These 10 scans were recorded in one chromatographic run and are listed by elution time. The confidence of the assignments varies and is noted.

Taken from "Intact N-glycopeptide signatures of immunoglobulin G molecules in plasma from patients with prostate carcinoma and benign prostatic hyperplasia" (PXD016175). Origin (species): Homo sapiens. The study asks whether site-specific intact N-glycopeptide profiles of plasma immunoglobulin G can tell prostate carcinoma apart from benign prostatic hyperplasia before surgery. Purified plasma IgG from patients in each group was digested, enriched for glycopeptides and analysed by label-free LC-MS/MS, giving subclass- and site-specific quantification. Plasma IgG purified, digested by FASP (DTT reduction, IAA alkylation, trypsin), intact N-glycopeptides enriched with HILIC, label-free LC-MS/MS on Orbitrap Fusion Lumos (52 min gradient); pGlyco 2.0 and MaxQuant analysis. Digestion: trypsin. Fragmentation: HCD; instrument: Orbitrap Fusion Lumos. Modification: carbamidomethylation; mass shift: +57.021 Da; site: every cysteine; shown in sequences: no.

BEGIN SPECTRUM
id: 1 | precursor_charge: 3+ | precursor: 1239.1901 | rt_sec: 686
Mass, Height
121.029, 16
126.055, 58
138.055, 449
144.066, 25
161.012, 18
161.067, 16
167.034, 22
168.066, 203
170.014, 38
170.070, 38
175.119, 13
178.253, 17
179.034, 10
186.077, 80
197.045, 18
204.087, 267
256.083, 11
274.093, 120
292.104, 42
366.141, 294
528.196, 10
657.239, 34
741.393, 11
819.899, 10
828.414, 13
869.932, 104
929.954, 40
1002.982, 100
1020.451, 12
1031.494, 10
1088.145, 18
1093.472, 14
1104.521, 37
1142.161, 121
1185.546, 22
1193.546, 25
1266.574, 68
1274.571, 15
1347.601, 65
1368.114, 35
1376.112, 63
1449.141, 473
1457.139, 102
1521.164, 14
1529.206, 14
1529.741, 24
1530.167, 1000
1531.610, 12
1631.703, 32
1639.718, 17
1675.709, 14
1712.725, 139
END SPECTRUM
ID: no confident match

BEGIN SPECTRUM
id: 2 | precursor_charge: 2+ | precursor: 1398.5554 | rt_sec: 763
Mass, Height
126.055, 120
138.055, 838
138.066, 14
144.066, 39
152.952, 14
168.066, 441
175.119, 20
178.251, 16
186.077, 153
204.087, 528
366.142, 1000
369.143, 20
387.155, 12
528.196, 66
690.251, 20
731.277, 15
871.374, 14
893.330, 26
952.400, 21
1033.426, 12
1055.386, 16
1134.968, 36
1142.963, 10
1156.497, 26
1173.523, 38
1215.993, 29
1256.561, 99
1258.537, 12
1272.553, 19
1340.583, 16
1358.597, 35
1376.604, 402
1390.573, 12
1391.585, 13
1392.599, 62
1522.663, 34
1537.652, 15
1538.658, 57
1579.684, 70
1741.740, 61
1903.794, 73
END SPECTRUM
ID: EEQFNSTYR plus an N-glycan near 1623 Da; its composition is open
Confidence: 0.90
Fragment ions:
366.142  HexHexNAc
138.055  HexNAc fragment
204.087  HexNAc
168.066  HexNAc-2H2O
1376.604  Y1+
186.077  HexNAc-H2O
1903.794  Y4+
1579.684  Y2+
528.196  Hex2HexNAc
1741.740  Y3+
144.066  HexNAc fragment
1173.523  Y0+
952.400  Y4++
175.119  y1+
369.143  b3-H2O+
871.374  Y3++
1033.426  Y5++
387.155  b3+

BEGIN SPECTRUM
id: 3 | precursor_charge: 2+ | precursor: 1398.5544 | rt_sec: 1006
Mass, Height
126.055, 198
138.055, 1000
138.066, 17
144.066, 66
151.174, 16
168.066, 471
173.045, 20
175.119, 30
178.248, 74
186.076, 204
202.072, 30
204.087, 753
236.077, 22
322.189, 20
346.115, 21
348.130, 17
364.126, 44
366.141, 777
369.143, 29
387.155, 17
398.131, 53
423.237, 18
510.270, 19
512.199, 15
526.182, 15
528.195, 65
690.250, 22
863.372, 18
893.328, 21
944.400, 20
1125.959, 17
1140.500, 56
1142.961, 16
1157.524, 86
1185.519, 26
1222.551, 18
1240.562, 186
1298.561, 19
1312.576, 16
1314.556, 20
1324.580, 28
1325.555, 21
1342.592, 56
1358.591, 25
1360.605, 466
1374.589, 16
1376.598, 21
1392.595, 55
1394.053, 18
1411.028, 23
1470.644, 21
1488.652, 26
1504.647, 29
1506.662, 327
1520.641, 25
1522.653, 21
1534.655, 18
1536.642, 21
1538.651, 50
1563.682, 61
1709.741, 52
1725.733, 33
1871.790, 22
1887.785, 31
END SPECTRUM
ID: no peptide assigned

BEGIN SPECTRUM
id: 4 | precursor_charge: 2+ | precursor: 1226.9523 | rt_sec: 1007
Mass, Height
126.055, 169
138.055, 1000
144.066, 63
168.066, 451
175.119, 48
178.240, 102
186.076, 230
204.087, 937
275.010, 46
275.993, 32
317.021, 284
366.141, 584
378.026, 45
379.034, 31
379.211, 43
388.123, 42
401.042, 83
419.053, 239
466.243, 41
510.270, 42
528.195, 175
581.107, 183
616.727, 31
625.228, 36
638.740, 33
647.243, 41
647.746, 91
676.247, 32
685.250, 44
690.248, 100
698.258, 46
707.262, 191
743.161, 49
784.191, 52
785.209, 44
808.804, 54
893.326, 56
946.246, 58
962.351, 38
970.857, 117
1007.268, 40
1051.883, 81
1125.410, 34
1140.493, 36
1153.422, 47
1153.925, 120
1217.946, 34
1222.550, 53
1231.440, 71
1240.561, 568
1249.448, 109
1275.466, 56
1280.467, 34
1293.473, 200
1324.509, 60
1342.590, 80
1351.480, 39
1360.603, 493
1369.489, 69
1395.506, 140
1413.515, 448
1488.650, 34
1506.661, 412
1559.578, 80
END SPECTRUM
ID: none found

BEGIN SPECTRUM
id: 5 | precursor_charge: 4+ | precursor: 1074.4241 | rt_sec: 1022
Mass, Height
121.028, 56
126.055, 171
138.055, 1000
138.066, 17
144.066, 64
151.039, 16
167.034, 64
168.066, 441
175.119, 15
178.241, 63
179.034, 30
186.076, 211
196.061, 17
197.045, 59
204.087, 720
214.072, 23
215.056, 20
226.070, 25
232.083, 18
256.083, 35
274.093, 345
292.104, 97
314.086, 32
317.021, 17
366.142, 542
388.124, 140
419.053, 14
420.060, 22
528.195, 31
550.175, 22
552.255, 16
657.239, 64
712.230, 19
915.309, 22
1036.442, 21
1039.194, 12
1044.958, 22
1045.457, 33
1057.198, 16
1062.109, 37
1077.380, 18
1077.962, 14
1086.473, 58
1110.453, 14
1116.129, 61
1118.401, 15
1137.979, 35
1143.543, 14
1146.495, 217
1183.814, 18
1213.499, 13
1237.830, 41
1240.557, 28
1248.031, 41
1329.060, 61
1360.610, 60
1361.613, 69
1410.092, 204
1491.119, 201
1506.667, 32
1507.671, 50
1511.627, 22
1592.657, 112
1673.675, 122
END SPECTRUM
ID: unidentified

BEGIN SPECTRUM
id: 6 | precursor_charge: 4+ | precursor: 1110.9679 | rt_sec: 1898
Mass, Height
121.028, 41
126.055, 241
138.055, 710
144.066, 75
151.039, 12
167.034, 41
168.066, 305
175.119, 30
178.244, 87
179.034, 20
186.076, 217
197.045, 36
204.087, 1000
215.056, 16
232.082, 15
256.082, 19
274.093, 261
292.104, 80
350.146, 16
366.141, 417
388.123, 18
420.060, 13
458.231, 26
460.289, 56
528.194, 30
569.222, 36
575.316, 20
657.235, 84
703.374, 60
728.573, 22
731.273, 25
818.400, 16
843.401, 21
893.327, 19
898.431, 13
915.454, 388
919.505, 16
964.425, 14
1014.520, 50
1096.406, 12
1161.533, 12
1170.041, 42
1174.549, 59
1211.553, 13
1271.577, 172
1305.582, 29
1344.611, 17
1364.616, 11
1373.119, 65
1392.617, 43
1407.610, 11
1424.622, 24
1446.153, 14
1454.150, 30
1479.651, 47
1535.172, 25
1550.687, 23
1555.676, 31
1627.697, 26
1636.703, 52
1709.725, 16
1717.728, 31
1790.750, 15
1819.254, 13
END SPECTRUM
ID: GLTFQQN(+2100.76)ASSMCVPDQDTAIR via the M+1 peak
Confidence: 0.90
Modifications: an N-glycan of composition HexNAc5Hex4Fuc1NeuAc1 on N7
Fragment ions:
204.087  HexNAc
138.055  HexNAc fragment
366.141  HexHexNAc
915.454  y8+
168.066  HexNAc-2H2O
274.093  NeuAc-H2O
186.076  HexNAc-H2O
1271.577  Y1++
657.235  HexHexNAcNeuAc
292.104  NeuAc
144.066  HexNAc fragment
1373.119  Y2++
703.374  y6+
1174.549  y10+
460.289  y4+
1636.703  b15+
1014.520  y9+
1479.651  y13+
1392.617  y12+
1170.041  Y0++
1454.150  Y3++
175.119  y1+
528.194  Hex2HexNAc
1305.582  y11+
458.231  y8++
1535.172  Y4++
1424.622  b13+
1550.687  y14+
843.401  b8-NH3+
575.316  y5+
1344.611  Y1+Fuc++
818.400  y7+
1446.153  Y2+Fuc++
964.425  Y2+Fuc+++
898.431  y8-NH3+
1407.610  b13-NH3+

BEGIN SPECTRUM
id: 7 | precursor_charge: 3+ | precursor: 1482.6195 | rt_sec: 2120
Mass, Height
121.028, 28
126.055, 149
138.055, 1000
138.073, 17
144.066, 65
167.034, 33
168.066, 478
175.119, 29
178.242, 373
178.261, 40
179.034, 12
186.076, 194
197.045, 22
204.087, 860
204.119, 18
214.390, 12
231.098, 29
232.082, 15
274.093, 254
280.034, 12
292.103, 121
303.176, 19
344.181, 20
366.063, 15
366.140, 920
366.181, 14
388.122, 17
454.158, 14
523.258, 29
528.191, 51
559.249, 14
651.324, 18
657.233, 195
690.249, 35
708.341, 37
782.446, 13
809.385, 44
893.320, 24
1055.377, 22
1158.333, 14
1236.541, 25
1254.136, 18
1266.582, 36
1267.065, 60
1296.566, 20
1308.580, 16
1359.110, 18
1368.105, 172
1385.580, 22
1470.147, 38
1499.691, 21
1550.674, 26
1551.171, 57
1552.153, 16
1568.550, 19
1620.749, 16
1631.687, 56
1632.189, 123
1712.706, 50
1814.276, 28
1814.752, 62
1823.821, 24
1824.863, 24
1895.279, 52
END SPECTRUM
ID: TELFSSSCPGGIMLN(+1913.68)ETGQGYQR
Confidence: 0.90
Modifications: an N-glycan of composition HexNAc4Hex5NeuAc1 on N15
Fragment ions:
138.055  HexNAc fragment
366.140  HexHexNAc
204.087  HexNAc
168.066  HexNAc-2H2O
274.093  NeuAc-H2O
657.233  HexHexNAcNeuAc
186.076  HexNAc-H2O
1368.105  Y1++
1632.189  Y4++ isotope
292.103  NeuAc
144.066  HexNAc fragment
1551.171  Y3++ isotope
1631.687  Y4++
528.191  Hex2HexNAc
1712.706  Y5++
809.385  y7+
708.341  y6+
1266.582  Y0++
231.098  b2+
523.258  y4+
175.119  y1+
1550.674  Y3++
1236.541  b12+
344.181  b3+
303.176  y2+
651.324  y5+
1620.749  y15+

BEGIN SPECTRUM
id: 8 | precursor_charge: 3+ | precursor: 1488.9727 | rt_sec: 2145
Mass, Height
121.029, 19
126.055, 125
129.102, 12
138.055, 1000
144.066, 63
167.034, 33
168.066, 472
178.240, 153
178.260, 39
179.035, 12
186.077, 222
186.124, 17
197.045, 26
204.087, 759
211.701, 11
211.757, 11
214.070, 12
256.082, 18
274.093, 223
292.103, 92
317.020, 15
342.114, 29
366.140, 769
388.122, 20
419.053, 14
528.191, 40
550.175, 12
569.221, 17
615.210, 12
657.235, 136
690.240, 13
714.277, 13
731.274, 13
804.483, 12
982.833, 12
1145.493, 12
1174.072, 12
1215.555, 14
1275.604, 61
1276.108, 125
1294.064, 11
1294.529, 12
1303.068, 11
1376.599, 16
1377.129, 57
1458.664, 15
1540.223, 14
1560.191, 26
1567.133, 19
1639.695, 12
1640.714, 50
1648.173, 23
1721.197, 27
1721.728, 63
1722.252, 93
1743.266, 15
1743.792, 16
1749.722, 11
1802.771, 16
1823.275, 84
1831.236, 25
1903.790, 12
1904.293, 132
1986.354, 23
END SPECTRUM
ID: no reliable match

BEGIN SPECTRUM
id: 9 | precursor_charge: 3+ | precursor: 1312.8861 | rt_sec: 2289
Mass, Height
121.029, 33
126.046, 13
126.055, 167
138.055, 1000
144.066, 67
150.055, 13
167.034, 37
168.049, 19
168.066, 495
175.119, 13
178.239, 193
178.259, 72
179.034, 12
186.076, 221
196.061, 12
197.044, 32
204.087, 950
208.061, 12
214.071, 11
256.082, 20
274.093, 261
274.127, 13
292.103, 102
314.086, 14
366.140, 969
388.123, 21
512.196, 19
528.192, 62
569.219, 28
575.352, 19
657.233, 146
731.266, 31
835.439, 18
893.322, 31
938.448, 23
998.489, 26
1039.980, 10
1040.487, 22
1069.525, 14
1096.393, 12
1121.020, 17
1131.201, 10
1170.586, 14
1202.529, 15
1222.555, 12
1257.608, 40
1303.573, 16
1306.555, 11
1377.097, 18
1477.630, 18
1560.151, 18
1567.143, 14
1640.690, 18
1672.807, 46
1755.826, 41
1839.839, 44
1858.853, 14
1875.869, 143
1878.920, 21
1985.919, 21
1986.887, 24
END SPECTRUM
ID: N(+2262.81)TSISTAYMELSSLR via the M+1 peak
Confidence: 0.90
Modifications: an N-glycan of composition HexNAc5Hex5Fuc1NeuAc1 on N1
Fragment ions:
138.055  HexNAc fragment
366.140  HexHexNAc
204.087  HexNAc
168.066  HexNAc-2H2O
274.093  NeuAc-H2O
186.076  HexNAc-H2O
657.233  HexHexNAcNeuAc
1875.869  Y1+
292.103  NeuAc
144.066  HexNAc fragment
528.192  Hex2HexNAc
1672.807  Y0+
1257.608  y11+
998.489  y8+
938.448  Y1++
1040.487  Y2++ isotope
575.352  y5+
512.196  HexHexNAcFuc
835.439  y7+
1121.020  Y3++
1170.586  y10+
1069.525  y9+
175.119  y1+
1039.980  Y2++

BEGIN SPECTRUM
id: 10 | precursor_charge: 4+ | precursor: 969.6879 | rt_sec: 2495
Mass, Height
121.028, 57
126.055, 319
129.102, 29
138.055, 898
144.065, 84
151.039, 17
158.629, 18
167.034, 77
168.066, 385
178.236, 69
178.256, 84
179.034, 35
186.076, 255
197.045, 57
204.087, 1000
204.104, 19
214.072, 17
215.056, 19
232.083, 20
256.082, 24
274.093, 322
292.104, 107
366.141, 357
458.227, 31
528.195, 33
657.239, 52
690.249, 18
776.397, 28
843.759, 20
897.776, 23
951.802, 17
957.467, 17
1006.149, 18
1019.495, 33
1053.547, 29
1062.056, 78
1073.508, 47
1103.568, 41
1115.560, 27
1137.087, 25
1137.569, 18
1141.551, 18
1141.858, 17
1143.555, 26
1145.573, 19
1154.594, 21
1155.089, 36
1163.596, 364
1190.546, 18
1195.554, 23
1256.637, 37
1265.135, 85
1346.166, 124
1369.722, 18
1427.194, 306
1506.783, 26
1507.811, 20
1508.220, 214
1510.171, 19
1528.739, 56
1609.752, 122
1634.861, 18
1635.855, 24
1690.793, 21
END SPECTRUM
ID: VDKDLQSLEDILHQVEN(+1751.62)K via the M+1 peak
Confidence: 0.90
Modifications: an N-glycan of composition HexNAc4Hex4NeuAc1 on N17
Fragment ions:
204.087  HexNAc
138.055  HexNAc fragment
168.066  HexNAc-2H2O
1163.596  Y1++
366.141  HexHexNAc
274.093  NeuAc-H2O
1427.194  Y4++
186.076  HexNAc-H2O
1508.220  Y5++
1346.166  Y3++
292.104  NeuAc
1265.135  Y2++
144.065  HexNAc fragment
1062.056  Y0++
657.239  HexHexNAcNeuAc
1256.637  b11+
528.195  Hex2HexNAc
458.227  b4+
129.102  y1-H2O+
1115.560  a10+
1506.783  b13+
1143.555  b10+
897.776  Y3+++
843.759  Y2+++
1369.722  b12+
951.802  Y4+++